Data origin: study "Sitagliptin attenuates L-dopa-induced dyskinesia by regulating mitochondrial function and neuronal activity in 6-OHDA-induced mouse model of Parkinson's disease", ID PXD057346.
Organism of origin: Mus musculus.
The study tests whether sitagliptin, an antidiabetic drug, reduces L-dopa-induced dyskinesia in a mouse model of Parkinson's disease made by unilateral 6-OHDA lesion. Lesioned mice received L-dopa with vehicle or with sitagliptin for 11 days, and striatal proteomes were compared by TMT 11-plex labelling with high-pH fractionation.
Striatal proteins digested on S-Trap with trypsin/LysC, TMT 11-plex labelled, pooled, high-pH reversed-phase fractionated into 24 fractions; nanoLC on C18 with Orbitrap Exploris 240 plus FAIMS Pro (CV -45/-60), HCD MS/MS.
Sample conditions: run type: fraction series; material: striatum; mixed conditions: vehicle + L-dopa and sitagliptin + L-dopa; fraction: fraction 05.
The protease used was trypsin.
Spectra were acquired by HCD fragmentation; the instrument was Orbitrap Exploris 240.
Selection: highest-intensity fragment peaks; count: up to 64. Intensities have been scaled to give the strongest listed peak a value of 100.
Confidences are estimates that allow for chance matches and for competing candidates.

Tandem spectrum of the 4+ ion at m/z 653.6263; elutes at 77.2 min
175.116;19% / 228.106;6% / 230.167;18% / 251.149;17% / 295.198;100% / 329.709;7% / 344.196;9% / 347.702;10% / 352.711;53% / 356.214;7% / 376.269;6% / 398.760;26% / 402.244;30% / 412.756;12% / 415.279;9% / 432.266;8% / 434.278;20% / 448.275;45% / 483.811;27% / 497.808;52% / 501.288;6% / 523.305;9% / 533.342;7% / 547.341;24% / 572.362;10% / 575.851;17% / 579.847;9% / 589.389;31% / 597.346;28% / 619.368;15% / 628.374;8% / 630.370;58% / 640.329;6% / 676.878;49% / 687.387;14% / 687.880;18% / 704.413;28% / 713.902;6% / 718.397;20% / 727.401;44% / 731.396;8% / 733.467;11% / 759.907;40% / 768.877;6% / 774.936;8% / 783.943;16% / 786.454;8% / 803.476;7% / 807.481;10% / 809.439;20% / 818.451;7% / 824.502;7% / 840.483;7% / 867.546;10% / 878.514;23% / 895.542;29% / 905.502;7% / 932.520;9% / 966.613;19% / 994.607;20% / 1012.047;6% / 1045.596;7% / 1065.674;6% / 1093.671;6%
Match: [TMT6plex]-DRLPLAVVGSN[Deamidated]TIIEVN[Deamidated]GK[TMT6plex]R [confident, 99%]
Mods: a TMT 6/10/11-plex tag on the N-terminus, deamidation on N11, deamidation on N17 and a TMT 6/10/11-plex tag on K19
Calculated mass: 2610.5110 Da
Bonds covered: 16 of 19
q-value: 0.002
Protein match: Septin-7 (Septin7, O55131)
Taxon: Mus musculus
Observed mass: 2610.476 Da
Ion assignments: 175.12 y1+ | 589.39 y3+ | 295.20 y3++ | 704.41 y4+ | 352.71 y4++ | 803.48 y5+ | 402.24 y5++ | 932.52 y6+ | 1045.60 y7+ | 523.31 y7++ | 579.85 y8++ | 630.37 y9++ | 687.88 y10++ | 731.40 y11++ | 759.91 y12++ | 809.44 y13++ | 501.29 b2+ | 251.15 b2++ | 356.21 b4++ | 824.50 b5+ | 412.76 b5++ | 895.54 b6+ | 448.28 b6++ | 994.61 b7+ | 497.81 b7++ | 1093.67 b8+ | 547.34 b8++ | 575.85 b9++ | 619.37 b10++ | 676.88 b11++ | 727.40 b12++ | 783.94 b13++ | 840.48 b14++ | 1012.05 b17++ | 572.36 y3-NH3+ | 687.39 y4-NH3+ | 344.20 y4-NH3++ | 786.45 y5-NH3+ | 597.35 b3-NH3+ | 347.70 b4-NH3++ | 807.48 b5-NH3+ | 878.51 b6-NH3+ | 718.40 b12-H2O++ | 774.94 b13-H2O++ | 867.55 a6+ | 966.61 a7+ | 1065.67 a8+ | 415.28 int GK[TMT6plex] | 230.17 cleaved tag